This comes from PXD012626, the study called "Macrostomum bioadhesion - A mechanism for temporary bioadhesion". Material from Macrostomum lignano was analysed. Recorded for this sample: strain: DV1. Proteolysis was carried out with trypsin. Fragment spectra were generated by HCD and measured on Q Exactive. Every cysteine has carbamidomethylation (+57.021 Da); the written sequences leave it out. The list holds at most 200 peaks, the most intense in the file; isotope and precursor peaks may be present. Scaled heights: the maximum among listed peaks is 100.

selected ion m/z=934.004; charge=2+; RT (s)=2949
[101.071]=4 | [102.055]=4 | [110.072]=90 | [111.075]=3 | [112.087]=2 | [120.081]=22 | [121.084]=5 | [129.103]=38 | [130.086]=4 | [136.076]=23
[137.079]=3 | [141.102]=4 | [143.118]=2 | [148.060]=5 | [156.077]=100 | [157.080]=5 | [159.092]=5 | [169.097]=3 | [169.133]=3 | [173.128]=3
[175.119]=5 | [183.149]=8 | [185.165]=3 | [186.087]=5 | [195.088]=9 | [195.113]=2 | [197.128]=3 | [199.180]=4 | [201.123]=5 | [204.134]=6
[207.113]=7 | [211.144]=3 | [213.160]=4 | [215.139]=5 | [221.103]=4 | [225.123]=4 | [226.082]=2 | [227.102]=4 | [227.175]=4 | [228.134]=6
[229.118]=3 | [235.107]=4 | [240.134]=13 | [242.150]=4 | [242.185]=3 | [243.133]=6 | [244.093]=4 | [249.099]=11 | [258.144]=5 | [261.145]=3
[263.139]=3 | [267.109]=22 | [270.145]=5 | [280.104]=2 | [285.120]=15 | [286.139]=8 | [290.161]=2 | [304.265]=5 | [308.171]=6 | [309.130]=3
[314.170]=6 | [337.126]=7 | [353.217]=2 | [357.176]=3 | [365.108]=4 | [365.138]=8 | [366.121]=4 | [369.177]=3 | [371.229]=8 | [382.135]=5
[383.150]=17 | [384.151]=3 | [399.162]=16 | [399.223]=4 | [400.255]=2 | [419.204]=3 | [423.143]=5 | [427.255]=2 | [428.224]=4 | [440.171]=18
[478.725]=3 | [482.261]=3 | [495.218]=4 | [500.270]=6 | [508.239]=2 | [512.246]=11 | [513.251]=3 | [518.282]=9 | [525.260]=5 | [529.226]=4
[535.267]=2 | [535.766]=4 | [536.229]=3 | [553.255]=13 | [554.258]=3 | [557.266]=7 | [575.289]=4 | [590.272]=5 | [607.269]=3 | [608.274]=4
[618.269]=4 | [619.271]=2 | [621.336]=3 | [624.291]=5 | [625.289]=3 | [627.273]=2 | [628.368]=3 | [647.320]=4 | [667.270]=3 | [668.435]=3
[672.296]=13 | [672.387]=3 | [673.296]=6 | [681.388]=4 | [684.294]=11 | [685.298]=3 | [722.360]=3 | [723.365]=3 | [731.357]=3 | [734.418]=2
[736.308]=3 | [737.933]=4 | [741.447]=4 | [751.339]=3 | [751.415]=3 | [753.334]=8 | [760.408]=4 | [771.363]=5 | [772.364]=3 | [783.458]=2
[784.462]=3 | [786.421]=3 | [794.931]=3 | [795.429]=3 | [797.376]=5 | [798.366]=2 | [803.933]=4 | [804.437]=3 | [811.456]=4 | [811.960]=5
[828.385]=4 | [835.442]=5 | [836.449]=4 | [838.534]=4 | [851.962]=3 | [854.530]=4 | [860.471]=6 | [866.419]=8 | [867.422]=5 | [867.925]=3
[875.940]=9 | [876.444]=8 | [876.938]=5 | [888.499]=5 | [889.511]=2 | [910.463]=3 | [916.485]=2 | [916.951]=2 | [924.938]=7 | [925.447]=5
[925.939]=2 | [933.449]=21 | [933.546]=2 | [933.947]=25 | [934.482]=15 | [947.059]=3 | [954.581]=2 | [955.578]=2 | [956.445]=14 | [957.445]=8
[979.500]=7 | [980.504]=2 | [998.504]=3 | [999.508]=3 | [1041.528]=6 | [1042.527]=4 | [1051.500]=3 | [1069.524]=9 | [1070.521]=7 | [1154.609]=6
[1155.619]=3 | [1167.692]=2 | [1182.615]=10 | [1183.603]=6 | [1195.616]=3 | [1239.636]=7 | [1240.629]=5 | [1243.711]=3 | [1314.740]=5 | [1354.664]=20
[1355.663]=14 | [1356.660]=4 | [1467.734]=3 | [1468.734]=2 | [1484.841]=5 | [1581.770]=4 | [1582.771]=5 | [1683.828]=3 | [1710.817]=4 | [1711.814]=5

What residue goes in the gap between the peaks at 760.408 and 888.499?
The distance between the peaks is 128.091, which fits the residue mass of lysine (K), 128.095.

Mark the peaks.
| m/z | ion |
|---|---|
| 148.060 | y1 +E |
| 261.145 | y2 +L |
| 518.282 | y4 +KE |
| 647.320 | y5 +E |
| 760.408 | y6 +I |
| 888.499 | y7 +K |
| 1243.711 | y10 +ELI |
| 1314.740 | y11 +A |
| 1484.841 | y13 +GI |
| 811.456 | y14^2+ +H |
| 383.150 | b3 +MNH |
| 440.171 | b4 +G |
| 553.255 | b5 +I |
| 624.291 | b6 +A |
| 753.334 | b7 +E |
| 866.419 | b8 +L |
| 979.500 | b9 +I |
| 803.933 | b14^2+ |
| 860.471 | b15^2+ +L |
| 243.133 | y2-H2O |
| 500.270 | y4-H2O |
| 734.418 | y13-NH3^2+ |
| 365.138 | b3-H2O |
| 366.121 | b3-NH3 |
| 423.143 | b4-NH3 |
| 536.229 | b5-NH3 |
| 607.269 | b6-NH3 |
| 736.308 | b7-NH3 |
| 794.931 | b14-H2O^2+ |
| 795.429 | b14-NH3^2+ |
| 851.962 | b15-NH3^2+ |
| 525.260 | a5 |
| 242.150 | GIA internal |
| 308.171 | HGI internal |
| 309.130 | NHG internal |
| 314.170 | IAE internal |
| 353.217 | KIE-H2O internal |
| 371.229 | KIE internal |
| 427.255 | IAEL internal |
| 102.055 | imm E |
| 110.072 | imm H |
| 111.075 | imm H M+1 |
| 384.151 | b3 M+1 |
| 554.258 | b5 M+1 |
| 625.289 | b6 M+1 |
| 804.437 | b14^2+ M+1 |
| 811.960 | y14^2+ M+1 |
| 867.422 | b8 M+1 |
| 980.504 | b9 M+1 |

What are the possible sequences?
MNHGIAELIKIEKELE
Estimated confidence: near certain, 99%

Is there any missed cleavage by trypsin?
2 in total, after K10 and K13.